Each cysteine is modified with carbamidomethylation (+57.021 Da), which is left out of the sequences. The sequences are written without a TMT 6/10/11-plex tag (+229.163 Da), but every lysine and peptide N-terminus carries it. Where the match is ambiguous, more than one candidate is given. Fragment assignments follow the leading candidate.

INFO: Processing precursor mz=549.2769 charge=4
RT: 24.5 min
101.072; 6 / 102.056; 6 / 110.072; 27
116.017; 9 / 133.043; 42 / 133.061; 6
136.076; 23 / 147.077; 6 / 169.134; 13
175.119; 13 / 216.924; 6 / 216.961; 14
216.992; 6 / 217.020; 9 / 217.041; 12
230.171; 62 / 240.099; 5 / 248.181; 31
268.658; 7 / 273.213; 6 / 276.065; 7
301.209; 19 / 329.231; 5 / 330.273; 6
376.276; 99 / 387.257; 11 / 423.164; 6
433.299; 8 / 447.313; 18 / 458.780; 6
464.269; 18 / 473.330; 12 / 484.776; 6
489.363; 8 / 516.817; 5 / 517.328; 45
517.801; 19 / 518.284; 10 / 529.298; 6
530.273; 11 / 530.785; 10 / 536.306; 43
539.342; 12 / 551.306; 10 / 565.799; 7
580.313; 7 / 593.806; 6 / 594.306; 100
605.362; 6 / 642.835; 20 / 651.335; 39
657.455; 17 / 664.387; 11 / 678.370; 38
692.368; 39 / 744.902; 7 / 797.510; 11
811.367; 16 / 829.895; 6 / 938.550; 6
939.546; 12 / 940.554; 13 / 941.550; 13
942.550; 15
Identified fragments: y1 +K at 376.276 | y2 +C at 536.306 | y2^2 at 268.658 | y3 +D at 651.335 | y4 +C at 811.367 | b7^2 at 530.273 | b8^2 +A at 565.799 | b9^2 +G at 594.306 | b10^2 +P at 642.835 | b11^2 +V at 692.368 | b13^2 +CD at 829.895 | C(cam) immonium at 133.043 | intact tag at 230.171
Proposed peptide: TSIRDPCAGPVCDCK [confident, 99%]
Modifications: only the fixed ones
Precursor error: +1.8 ppm
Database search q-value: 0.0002
From protein: Voltage-dependent calcium channel subunit alpha-2/delta-1 (Cacna2d1, P54290)
Position in protein: 816-830

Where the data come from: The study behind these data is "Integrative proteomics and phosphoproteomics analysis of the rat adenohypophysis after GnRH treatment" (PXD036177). The material is from Rattus norvegicus. Sample conditions: material: adenohypophysis; multiplexed conditions: negative control and GnRH (gonadorelin) treated. Proteins were proteolysed with trypsin. MS/MS on Q Exactive HF, fragmentation by HCD.